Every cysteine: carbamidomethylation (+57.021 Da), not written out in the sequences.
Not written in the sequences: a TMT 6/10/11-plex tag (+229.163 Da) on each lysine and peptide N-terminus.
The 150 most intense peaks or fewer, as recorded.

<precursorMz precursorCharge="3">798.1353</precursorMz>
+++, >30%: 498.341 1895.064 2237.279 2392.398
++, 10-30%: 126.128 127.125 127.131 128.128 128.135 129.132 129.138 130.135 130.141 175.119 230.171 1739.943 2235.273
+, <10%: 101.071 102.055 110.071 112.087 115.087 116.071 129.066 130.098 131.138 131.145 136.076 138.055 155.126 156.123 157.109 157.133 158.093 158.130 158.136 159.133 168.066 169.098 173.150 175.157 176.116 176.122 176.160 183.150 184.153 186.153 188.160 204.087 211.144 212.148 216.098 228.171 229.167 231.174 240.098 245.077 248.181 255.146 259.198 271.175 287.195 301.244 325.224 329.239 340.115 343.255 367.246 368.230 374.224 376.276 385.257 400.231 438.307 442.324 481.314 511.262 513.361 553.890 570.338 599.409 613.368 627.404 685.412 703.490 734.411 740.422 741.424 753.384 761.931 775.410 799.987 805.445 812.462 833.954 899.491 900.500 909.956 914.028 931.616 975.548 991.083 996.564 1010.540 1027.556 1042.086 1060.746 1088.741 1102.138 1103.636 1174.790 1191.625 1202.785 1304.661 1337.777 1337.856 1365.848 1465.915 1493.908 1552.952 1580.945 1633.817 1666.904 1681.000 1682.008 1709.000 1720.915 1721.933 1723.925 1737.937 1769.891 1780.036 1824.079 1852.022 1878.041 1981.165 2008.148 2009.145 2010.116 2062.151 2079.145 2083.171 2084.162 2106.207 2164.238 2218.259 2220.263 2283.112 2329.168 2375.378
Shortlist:
1) GSKKNYQSQADIPIR: 99%
Molecular formula: C97[13C]12H181N26[15N]3O30
Monoisotopic mass: 2391.3843 Da
Mass error: -0.1 ppm
Intensity explained: 74%
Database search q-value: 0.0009
Source protein: Zinc finger protein 638 (ZNF638, Q14966)
Residues: 368-382
Peak assignments:
ion	m/z
imm Q	101.071
imm R-NH3	112.087
tag reporter	126.128
tag reporter	127.125
tag reporter	127.131
tag reporter	128.128
tag reporter	128.135
tag reporter	129.132
tag reporter	129.138
tag reporter	130.135
tag reporter	130.141
tag reporter	131.138
tag reporter	131.145
imm Y	136.076
y1-H2O+	157.109
y1-NH3+	158.093
y1+	175.119
y1+ 13C	176.122
internal IP-CO	183.150
internal IP-CO 13C	184.153
internal IP	211.144
internal IP 13C	212.148
internal QS	216.098
tag ion	230.171
tag ion 13C	231.174
a1+	259.198
y2-NH3+	271.175
b1+	287.195
y3-H2O+	367.246
y3-NH3+	368.230
b2+	374.224
y3+	385.257
y4-NH3+	481.314
y4+	498.341
y5+	613.368
a3+	703.490
y7+	812.462
y8+	899.491
y9+	1027.556
a4+	1060.746
b4+	1088.741
a5+	1174.790
b5+	1202.785
y11+	1304.661
a6+	1337.856
b6+	1365.848
a7+	1465.915
b7+	1493.908
a8+	1552.952
b8+	1580.945
a9+	1681.000
a9+ 13C	1682.008
b9+	1709.000
b10+	1780.036
b11-NH3+	1878.041
b11+	1895.064
b12+	2008.148
b12+ 13C	2009.145
y14+	2106.207
precursor+	2392.398

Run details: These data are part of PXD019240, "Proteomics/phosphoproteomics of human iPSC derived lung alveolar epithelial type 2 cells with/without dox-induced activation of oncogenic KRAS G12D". Organism: Homo sapiens. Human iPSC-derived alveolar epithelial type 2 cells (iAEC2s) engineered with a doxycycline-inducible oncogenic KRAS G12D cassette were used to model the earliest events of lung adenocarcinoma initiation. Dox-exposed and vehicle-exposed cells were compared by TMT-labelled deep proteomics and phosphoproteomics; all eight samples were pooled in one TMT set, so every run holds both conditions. The sample: strain: iPSC line with NKX2-1 GFP and SFTPC tdTomato reporters; material: iPSC-derived alveolar epithelial type 2 cells; genotype: doxycycline-inducible KRAS G12D in AAVS1; extract: whole proteome; tmt mix: doxycycline vs vehicle. Protease used: trypsin. Measured on Q Exactive HF-X. These are deconvoluted peaks, so an ion of higher charge, the precursor included, can appear at its 1+ m/z.